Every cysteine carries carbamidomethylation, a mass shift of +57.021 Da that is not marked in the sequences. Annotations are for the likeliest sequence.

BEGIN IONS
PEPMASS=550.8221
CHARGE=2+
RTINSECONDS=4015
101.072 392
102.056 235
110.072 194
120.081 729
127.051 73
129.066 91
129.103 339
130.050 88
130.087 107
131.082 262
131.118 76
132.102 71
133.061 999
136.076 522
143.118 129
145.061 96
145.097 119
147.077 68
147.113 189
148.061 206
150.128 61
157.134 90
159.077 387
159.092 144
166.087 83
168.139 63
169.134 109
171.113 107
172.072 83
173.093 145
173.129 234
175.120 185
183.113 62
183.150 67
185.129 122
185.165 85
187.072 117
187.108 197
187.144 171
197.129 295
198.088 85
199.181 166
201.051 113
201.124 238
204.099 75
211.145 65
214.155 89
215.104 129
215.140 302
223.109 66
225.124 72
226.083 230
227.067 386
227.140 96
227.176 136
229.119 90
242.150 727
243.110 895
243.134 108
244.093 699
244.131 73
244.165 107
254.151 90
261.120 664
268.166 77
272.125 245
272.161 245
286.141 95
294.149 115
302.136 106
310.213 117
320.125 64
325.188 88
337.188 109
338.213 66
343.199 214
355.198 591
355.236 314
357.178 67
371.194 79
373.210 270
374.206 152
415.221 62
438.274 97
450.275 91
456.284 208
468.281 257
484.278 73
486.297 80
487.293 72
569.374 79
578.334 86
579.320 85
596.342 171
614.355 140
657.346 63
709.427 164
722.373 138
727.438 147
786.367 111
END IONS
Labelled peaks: 101.072 = immonium Q; 131.082 = a2; 133.061 = y1; 159.077 = b2; 243.110 = y2-H2O; 244.093 = y2-NH3; 244.165 = a3; 254.151 = b3-H2O; 261.120 = y2; 272.161 = b3; 325.188 = internal-TIQ-H2O; 343.199 = internal-TIQ; 355.198 = b4-H2O; 355.236 = internal-IQL; 357.178 = y3-NH3; 373.210 = b4; 374.206 = y3; 456.284 = internal-LTIQ; 468.281 = b5-H2O; 486.297 = b5; 487.293 = y4; 596.342 = b6-H2O; 614.355 = b6; 709.427 = b7-H2O; 727.438 = b7
Suggested sequence: SALTIQLIQN
How sure: 99%
Modified residues: none; Molecular formula: C48H85N13O16; Theoretical neutral mass: 1099.6237 Da; Error: +5.4 ppm; Peptide ends: one end was not made by the enzyme

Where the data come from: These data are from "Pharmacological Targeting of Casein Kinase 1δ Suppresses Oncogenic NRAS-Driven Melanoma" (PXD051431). Sample from Homo sapiens. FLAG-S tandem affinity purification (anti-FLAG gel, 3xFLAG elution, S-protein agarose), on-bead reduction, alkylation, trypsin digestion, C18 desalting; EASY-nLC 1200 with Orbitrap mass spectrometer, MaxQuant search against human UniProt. Experimental condition: strain: SK-MEL-103; material: cells; treatment: bait: FLAG-S-NRAS Q61R; extract: tandem affinity purification (anti-FLAG then S-protein). Digestion protease: trypsin. Instrument and fragmentation method: Q Exactive, HCD.